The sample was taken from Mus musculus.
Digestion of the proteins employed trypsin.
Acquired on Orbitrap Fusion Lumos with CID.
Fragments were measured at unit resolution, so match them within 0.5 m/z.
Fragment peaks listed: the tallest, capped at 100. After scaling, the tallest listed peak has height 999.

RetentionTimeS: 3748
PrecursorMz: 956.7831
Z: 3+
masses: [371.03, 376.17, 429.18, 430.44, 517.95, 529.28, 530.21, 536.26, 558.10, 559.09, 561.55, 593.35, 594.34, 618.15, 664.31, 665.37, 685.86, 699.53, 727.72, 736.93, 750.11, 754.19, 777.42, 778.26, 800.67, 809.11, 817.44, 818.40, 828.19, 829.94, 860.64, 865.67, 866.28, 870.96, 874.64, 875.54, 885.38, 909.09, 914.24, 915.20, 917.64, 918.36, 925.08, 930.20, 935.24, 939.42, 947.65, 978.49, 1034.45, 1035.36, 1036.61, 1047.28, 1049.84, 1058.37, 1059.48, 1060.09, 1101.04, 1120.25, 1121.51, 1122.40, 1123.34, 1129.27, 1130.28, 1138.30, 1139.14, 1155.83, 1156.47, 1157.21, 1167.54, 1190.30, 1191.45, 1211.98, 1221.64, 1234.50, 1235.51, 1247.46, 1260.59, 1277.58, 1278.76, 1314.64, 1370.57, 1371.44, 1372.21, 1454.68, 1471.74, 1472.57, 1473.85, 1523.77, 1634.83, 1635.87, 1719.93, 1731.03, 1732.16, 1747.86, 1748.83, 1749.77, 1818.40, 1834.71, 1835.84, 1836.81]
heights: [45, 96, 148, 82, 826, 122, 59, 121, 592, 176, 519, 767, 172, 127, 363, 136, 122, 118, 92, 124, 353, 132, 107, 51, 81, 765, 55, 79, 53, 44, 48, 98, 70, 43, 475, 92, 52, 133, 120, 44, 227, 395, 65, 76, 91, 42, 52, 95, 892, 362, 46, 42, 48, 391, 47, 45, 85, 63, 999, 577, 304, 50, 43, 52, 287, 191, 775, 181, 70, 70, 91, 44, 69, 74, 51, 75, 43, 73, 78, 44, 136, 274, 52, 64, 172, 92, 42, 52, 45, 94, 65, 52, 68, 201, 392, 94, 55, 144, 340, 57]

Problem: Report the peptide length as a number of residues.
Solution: 23 amino acid residues.

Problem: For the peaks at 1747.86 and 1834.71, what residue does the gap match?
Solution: Observed 86.85, residue mass 87.03, matched to serine (S).

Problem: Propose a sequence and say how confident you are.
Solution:
#1 NQWEPVC(+57.02)GENGVTYISPC(+57.02)LAGC(+57.02)K(+229.16)	confident, 99%

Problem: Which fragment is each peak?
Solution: 1121.51 [y8]; 1034.45 [y7]; 517.95 [y7^2+]; 1156.47 [y19^2+]; 593.35 [y3]; 809.11 [b14-H2O^2+]; 558.10 [b4]; 1122.40 [y8 13C]; 561.55 [y8^2+]; 874.64 [b15^2+]; 918.36 [b16^2+]; 1058.37 [y17^2+]; 664.31 [y4]; 1035.36 [y7 13C]; 750.11 [y11^2+]; 1747.86 [b15]; 559.09 [b4 13C]; 1471.74 [b13]; 594.34 [y3 13C]; 429.18 [b3]; 1834.71 [b16]; 665.37 [y4 13C]; 1370.57 [b12]; 909.09 [b16-H2O^2+]; 754.19 [b6]; 618.15 [y9^2+]; 685.86 [b12^2+]; 536.26 [y2]; 914.24 [b7]; 699.53 [y10^2+]; 777.42 [y5]; 376.17 [y1]; 1472.57 [b13 13C]; 1234.50 [y9]; 828.19 [y13^2+]; 778.26 [y5 13C]; 1235.51 [y9 13C]; 1634.83 [b14]; 915.20 [b7 13C]

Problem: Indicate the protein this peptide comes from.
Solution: Solute carrier organic anion transporter family member 1B2 (Slco1b2, Q9JJL3), residues 463 to 485.

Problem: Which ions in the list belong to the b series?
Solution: b3, b4, b6, b7, b12, b13, b14, b15 and b16.

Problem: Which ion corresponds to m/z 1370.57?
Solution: It is b12 at m/z 1370.57: the first 12 residues (NQWEPVCGENGV), charge 1+.

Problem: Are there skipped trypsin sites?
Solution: No, none.